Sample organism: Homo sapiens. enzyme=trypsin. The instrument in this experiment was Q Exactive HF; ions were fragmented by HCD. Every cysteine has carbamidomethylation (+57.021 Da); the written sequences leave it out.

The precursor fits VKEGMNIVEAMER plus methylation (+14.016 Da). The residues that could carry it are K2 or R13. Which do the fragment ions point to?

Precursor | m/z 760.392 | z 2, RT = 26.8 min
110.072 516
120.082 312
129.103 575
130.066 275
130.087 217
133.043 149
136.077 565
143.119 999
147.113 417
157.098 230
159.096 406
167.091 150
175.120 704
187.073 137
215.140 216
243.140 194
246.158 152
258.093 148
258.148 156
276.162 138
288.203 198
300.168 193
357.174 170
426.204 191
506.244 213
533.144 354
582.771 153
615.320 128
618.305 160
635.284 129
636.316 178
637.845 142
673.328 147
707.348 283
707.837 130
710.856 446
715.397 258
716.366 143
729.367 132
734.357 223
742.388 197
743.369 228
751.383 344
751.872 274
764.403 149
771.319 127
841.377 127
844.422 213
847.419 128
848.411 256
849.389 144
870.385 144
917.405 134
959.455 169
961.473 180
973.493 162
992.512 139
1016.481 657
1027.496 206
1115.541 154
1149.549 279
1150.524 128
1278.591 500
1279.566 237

The residue carrying it is K2: VK[Methyl]EGMNIVEAMER. When tested against y1 at 175.120, y10 at 1149.549 and y11 at 1278.591, the placement at K2 holds and the placement at R13 does not.

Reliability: highly likely, 90%
Annotated peaks: 175.120 = y1, 506.244 = y4, 635.284 = y5, 673.328 = b6, 710.856 = y12 2+, 734.357 = y6, 751.383 = parent-H2O 2+, 751.872 = parent-NH3 2+, 961.473 = y8, 1149.549 = y10, 1278.591 = y11